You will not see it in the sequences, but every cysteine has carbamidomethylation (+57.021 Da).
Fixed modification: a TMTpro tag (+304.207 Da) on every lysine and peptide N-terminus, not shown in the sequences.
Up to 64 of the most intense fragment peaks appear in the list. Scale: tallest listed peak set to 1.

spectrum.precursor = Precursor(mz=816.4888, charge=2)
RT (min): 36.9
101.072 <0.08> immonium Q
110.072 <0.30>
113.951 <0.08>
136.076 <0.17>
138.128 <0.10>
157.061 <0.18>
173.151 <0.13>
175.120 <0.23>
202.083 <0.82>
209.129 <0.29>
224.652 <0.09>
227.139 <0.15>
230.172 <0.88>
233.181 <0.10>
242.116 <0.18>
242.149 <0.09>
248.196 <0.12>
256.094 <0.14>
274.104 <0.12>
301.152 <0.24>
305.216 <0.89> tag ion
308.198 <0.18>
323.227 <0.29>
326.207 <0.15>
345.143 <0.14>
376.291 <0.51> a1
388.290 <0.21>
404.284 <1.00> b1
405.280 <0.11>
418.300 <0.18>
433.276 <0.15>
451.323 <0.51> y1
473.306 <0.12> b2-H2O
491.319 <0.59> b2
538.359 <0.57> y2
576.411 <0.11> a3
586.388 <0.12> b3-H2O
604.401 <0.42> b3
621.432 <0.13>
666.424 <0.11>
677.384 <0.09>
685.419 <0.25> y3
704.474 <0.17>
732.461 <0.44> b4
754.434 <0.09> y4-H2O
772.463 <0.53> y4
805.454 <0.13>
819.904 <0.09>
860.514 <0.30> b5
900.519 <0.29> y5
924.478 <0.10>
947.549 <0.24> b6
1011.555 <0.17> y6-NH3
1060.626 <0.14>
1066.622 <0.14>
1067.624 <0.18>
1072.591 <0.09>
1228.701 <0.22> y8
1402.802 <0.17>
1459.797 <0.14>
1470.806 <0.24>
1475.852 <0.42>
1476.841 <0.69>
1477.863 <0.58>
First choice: VSLQQSFSK, firm
Modified residues: only the fixed ones | Molecular formula: C61[13C]14H124N14[15N]4O21 | Calculated monoisotopic mass: 1630.9540 Da | Intensity explained: 44% | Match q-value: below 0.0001 | Protein: Disco-interacting protein 2 homolog B (Dip2b, Q3UH60) | Position in protein: 1290-1298 | Organism: Mus musculus | Stretches of unproven order: none

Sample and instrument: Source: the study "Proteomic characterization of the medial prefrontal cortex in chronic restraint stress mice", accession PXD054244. In terms of species, the sample is from Mus musculus. Sample conditions: material: medial prefrontal cortex. Digest: trypsin. Data were collected on Orbitrap Fusion Lumos.